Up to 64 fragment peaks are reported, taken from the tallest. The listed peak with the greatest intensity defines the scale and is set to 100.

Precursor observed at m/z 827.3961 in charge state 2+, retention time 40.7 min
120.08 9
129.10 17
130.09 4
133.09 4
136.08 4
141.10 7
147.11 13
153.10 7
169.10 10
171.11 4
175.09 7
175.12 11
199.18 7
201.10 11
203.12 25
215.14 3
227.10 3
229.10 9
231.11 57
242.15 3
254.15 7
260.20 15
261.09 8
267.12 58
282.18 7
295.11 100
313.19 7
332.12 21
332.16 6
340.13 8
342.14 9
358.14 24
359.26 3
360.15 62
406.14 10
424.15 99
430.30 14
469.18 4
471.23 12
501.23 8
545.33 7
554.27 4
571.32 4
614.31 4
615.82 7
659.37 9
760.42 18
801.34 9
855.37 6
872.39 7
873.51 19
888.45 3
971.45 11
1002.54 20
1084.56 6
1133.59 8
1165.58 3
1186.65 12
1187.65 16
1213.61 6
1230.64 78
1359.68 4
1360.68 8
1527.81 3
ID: M[+15.9949]FEPMELTNDAVIK - 0.99
Chemical formula: C72H116N16O24S2; Theoretical neutral mass: 1652.7790 Da; Matched intensity: 74%; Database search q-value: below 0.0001; Species: Salmonella enterica; Order not fixed by the main ion series: M1-F2
Annotation: y1 (147.11) | y2 (260.20) | y3 (359.26) | y4 (430.30) | y5 (545.33) | y6 (659.37) | y7 (760.42) | y8 (873.51) | y9 (1002.54) | y10 (1133.59) | y11 (1230.64) | y11^2 (615.82) | y12 (1359.68) | b2 (295.11) | b3 (424.15) | y1-H2O (129.10) | y1-NH3 (130.09) | y11-NH3 (1213.61) | b2-CH4SO (231.11) | b3-CH4SO (360.15) | b3-H2O (406.14) | a2 (267.12) | AV internal (171.11) | PM-CO internal (201.10) | LT internal (215.14) | EP internal (227.10) | PM internal (229.10) | ME internal (261.09) | EPM-H2O internal (340.13) | EPM internal (358.14) | PMEL internal (471.23) | imm. F (120.08)

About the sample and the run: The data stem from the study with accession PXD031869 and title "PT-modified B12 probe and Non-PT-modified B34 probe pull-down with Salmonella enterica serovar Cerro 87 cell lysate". Sample organism: Salmonella enterica subsp. enterica serovar Cerro. Experimental condition: strain: Cerro 87; material: cell lysate pull-down; medium: LB; treatment: PT-modified DNA probe B12 pull-down. Digestion enzyme: trypsin. The mass spectrometer used for acquisition was Q Exactive.